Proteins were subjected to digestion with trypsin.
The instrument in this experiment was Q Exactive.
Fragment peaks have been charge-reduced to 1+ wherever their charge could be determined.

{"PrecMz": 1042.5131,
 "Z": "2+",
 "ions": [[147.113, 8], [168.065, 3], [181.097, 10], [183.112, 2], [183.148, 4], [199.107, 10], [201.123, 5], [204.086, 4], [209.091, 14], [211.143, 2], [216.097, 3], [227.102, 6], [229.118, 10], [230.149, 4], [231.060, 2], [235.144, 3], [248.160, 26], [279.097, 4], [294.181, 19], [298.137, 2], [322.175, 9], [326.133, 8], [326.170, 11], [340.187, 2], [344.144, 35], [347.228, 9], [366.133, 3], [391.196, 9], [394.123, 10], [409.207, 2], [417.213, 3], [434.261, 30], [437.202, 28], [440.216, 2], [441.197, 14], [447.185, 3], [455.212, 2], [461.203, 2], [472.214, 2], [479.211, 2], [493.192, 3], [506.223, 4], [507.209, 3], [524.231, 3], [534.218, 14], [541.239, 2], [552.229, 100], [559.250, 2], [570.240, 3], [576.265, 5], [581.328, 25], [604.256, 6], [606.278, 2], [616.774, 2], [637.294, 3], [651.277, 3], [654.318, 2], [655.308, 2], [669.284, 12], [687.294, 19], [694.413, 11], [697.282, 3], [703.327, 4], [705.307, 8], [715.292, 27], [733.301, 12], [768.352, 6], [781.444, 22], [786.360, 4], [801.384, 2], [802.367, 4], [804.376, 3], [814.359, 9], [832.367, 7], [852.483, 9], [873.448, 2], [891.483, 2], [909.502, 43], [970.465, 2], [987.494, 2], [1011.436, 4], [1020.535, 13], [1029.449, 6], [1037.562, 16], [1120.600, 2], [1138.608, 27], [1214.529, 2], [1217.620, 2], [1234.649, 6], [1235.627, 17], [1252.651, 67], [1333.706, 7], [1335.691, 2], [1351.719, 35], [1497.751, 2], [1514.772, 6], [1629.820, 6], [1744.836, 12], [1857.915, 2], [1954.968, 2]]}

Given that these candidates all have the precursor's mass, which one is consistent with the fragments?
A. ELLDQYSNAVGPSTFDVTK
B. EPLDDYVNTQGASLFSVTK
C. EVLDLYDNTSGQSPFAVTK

The answer is B. Matched ions (b and y): 5 for A, 24 for B and 5 for C.

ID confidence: 99%
Ions assigned:
* 147.113 = y1
* 183.112 = SL-H2O internal
* 183.148 = PL-CO internal
* 199.107 = a2
* 201.123 = SL internal
* 209.091 = b2-H2O
* 211.143 = PL internal
* 216.097 = NT internal
* 227.102 = b2
* 229.118 = LD internal
* 230.149 = y2-H2O
* 231.060 = DD internal
* 248.160 = y2
* 279.097 = DY internal
* 322.175 = b3-H2O
* 326.170 = PLD internal
* 340.187 = b3
* 344.144 = LDD internal
* 347.228 = y3
* 394.123 = DDY internal
* 434.261 = y4
* 437.202 = b4-H2O
* 441.197 = PLDD internal
* 455.212 = b4
* 493.192 = DDYV internal
* 507.209 = LDDY internal
* 552.229 = b5-H2O
* 570.240 = b5
* 581.328 = y5
* 604.256 = PLDDY internal
* 694.413 = y6
* 703.327 = PLDDYV internal
* 705.307 = a6
* 715.292 = b6-H2O
* 733.301 = b6
* 781.444 = y7
* 804.376 = a7
* 814.359 = b7-H2O
* 832.367 = b7
* 852.483 = y8
* 909.502 = y9
* 1020.535 = y10-NH3
* 1029.449 = b9-H2O
* 1037.562 = y10
* 1120.600 = y11-H2O
* 1138.608 = y11
* 1214.529 = b11-H2O
* 1234.649 = y12-H2O
* 1235.627 = y12-NH3
* 1252.651 = y12
* 1333.706 = y13-H2O
* 1351.719 = y13
* 1497.751 = y14-NH3
* 1514.772 = y14
* 1629.820 = y15
* 1744.836 = y16
* 1857.915 = y17
* 1954.968 = y18